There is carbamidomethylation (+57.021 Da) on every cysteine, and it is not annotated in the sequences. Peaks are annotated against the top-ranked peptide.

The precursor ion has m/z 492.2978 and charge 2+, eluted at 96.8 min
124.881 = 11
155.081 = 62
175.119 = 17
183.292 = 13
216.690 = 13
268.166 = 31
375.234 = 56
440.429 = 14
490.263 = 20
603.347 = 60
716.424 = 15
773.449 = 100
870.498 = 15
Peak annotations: 773.449: y7, 155.081: internal PG, 603.347: y5, 375.234: y3, 268.166: b3, 490.263: y4, 175.119: y1, 870.498: y8, 716.424: y6
ID: LPGILDLSR
Probability: 99%
Error: -0.1 ppm
Explained intensity: 88%
Bond coverage: 7 of 8
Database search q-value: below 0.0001
From protein: Succinate dehydrogenase flavoprotein subunit (sdhA, B4ESQ7)
Protein positions: 327-335
Order not fixed by the main ion series: L7-S8

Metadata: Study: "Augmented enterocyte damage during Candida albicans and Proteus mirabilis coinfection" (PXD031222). Species in the dataset: Candida albicans and Proteus mirabilis HI4320. Sample conditions: strain: HI4320; medium: KBM cell culture medium; treatment: none (unconditioned medium); time: 5 h. Cleavage enzyme: trypsin. Which instrument? Q Exactive HF.